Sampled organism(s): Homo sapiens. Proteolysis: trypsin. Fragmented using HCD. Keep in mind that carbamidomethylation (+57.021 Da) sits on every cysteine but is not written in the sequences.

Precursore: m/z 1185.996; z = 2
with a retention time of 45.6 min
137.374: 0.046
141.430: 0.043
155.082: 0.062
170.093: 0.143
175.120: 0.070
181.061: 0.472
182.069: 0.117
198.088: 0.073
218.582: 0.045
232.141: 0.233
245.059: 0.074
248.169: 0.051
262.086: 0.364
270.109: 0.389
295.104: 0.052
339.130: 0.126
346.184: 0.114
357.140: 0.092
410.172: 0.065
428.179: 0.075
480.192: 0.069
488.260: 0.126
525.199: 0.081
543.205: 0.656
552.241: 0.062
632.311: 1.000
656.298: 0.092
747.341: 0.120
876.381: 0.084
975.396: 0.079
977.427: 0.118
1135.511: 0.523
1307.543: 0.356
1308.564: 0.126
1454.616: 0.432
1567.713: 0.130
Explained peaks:
y_1 +R	175.12
y_2 +G	232.14
y_3 +N	346.18
y_5 +AA	488.26
y_7 +GS	632.31
y_8 +D	747.34
y_9 +E	876.38
y_10 +T	977.43
y_12 +GT	1135.51
y_14 +GD	1307.54
y_15 +F	1454.62
y_16 +L	1567.71
b_2 +NM(+15.99)	262.09
b_2-CH4SO	198.09
b_2-NH3	245.06
internal PG	155.08
internal PGD	270.11
internal PGDS	357.14
internal PGDSA	428.18
internal PGDSAD	543.21
Candidate: NM(+15.99)PGDSADLFGDGTTEDGSAANGR (secure, 99%)
Modifications: oxidation on M2; Intensity explained: 75%; Backbone bonds with an ion: 13 of 23; From protein: Caytaxin (ATCAY, Q86WG3); Observed mass: 2369.977 Da; Residues whose order the peaks leave open: N1-M2, P3-D8, G11-D12, G13-T14, G18-S19